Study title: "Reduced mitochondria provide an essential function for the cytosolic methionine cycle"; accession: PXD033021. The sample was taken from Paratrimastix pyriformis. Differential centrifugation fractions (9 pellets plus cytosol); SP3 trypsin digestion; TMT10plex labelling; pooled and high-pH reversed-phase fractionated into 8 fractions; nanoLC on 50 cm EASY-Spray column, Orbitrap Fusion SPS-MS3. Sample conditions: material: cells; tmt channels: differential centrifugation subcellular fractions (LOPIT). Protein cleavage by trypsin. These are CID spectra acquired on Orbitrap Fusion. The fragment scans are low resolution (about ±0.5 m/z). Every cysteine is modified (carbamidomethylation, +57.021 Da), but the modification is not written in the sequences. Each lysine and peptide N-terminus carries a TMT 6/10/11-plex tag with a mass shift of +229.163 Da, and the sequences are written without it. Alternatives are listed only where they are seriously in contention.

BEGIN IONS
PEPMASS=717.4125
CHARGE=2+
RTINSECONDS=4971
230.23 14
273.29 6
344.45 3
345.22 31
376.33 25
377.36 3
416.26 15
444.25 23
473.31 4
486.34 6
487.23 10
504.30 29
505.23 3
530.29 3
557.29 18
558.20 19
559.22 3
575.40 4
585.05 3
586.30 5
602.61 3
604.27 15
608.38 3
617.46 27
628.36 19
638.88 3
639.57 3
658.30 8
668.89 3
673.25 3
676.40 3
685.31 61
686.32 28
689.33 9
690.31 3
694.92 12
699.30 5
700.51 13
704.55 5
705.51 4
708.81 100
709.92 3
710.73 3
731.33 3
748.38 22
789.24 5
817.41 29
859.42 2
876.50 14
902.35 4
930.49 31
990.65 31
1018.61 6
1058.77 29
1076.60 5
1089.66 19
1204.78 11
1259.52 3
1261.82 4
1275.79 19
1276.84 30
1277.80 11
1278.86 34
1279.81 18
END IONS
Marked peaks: 376.33 is y1+ +K | 504.30 is y2+ +Q | 617.46 is y3+ +I | 748.38 is y4+ +M | 876.50 is y5+ +Q | 990.65 is y6+ +N | 1089.66 is y7+ +V | 345.22 is b1+ +D | 444.25 is b2+ +V | 558.20 is b3+ +N | 817.41 is b5+ +QM | 930.49 is b6+ +I | 486.34 is y2-H2O+ | 731.33 is y4-NH3+ | 859.42 is y5-NH3+ | 416.26 is a2+ | 530.29 is a3+ | 658.30 is a4+ | 708.81 is prec-H2O++ | 377.36 is y1+ iso1 | 505.23 is y2+ iso1 | 559.22 is b3+ iso1
Call: DVNQMIQK - 99%
Molecular formula: C56[13C]8H110N14[15N]2O18S
Precursor mass error: -0.7 ppm
Explained intensity: 50%
Cleavages seen: 7 of 7
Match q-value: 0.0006
Protein: Bardet-Biedl syndrome 2 protein (PAPYR_3227, A0ABQ8UN31)
Protein's organism: Paratrimastix pyriformis
Order not shown by the fragments: none